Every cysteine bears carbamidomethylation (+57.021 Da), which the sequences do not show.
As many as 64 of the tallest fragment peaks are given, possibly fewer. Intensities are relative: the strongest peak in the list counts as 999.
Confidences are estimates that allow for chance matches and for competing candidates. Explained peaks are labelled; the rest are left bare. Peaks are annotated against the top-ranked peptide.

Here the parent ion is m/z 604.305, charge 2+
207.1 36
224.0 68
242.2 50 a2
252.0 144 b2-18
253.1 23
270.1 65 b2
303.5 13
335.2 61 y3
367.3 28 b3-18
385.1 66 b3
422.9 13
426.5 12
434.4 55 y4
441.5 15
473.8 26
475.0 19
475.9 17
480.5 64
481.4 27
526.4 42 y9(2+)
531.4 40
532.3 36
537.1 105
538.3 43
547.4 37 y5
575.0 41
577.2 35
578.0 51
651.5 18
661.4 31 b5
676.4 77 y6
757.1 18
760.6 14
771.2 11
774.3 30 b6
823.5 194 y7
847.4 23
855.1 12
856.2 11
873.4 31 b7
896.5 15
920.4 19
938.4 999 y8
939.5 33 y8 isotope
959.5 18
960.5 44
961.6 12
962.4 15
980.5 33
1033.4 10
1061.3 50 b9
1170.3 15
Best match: [Acetyl]-NIDFEIVGMK
Confidence in the match: low, 60%
Alternatives: something unlisted, low, 40%
Observed mass: 1206.595 Da

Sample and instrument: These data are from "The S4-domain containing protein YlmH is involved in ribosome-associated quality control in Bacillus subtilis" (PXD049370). Taxon: Bacillus subtilis subsp. subtilis str. 168. The sample: strain: 168; material: cells; medium: LB; extract: anti-FLAG affinity pull-down, in-gel tryptic digest. Protease for the digest: trypsin. Analysis was carried out on Q Exactive Plus. The fragment scans are low resolution (about ±0.5 m/z).